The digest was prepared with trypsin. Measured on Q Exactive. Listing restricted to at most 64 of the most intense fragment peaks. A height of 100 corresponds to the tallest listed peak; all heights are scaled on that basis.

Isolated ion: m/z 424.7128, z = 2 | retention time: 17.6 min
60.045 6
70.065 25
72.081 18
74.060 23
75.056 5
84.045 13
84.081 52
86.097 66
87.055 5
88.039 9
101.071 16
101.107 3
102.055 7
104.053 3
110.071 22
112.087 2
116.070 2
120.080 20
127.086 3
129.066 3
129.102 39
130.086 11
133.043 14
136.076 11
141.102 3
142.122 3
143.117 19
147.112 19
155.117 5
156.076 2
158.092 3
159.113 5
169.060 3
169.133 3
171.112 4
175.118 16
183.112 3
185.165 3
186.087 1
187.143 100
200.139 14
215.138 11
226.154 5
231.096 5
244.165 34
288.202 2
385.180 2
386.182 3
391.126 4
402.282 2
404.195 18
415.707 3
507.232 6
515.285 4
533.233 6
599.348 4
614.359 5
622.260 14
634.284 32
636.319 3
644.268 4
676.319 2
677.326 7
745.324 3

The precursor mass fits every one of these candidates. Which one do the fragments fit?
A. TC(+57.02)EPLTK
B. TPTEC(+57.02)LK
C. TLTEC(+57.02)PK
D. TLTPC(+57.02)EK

(C)

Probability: 99%
Identified fragments:
imm(P): 70.065
a1: 74.060
imm(E-H2O): 84.045
imm(K-NH3): 84.081
imm(L/I): 86.097
imm(K): 101.107
imm(E): 102.055
y1-H2O: 129.102
y1-NH3: 130.086
imm(C(cam)): 133.043
y1: 147.112
a2: 187.143
b2: 215.138
y2-H2O: 226.154
int. TE: 231.096
y2: 244.165
y3-H2O: 386.182
int. TEC(+57.02): 391.126
y3: 404.195
parent-H2O²⁺: 415.707
y4: 533.233
y5: 634.284